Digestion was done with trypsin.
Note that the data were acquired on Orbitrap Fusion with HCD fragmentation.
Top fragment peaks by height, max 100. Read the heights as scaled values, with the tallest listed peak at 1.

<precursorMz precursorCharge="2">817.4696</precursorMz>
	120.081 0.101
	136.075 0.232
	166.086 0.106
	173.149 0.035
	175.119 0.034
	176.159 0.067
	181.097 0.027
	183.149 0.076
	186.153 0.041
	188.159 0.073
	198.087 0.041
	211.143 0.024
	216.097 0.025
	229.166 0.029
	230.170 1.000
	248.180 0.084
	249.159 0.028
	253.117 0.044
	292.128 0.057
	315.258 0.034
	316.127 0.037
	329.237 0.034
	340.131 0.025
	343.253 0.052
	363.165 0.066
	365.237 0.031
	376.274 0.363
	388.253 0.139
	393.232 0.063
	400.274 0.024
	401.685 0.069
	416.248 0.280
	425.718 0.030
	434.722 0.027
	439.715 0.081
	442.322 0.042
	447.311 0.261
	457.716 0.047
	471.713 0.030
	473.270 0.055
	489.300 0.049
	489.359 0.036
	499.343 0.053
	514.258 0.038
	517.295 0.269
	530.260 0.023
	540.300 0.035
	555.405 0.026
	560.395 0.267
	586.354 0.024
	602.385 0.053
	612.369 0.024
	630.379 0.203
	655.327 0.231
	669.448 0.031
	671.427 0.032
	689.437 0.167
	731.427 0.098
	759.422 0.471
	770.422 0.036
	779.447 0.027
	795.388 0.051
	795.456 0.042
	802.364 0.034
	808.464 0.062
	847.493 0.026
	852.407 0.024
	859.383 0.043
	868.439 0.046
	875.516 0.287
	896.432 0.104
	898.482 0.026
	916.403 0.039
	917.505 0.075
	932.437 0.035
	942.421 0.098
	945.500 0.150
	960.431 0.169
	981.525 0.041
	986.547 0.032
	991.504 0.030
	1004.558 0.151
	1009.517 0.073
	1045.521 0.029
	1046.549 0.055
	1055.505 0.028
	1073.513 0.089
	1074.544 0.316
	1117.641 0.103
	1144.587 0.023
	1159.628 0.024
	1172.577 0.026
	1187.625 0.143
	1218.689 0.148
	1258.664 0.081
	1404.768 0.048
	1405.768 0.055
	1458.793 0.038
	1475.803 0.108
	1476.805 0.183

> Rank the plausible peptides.
[+229.1629]-WTLEWELAK[+229.1629]
ID confidence: almost certain, 99%
Not ruled out: none in contention

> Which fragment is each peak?
376.274 = y1; 447.311 = y2; 560.395 = y3; 689.437 = y4; 875.516 = y5; 1004.558 = y6; 1117.641 = y7; 1218.689 = y8; 416.248 = b1; 517.295 = b2; 630.379 = b3; 759.422 = b4; 945.500 = b5; 1074.544 = b6; 1187.625 = b7; 1258.664 = b8; 671.427 = y4-H2O; 986.547 = y6-H2O; 612.369 = b3-H2O; 388.253 = a1; 489.300 = a2; 602.385 = a3; 731.427 = a4; 917.505 = a5; 1046.549 = a6; 1159.628 = a7; 808.464 = prec-H2O++; 316.127 = EW internal; 530.260 = TLEW internal; 230.170 = whole tag

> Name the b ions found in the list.
b1, b2, b3, b4, b5, b6, b7 and b8.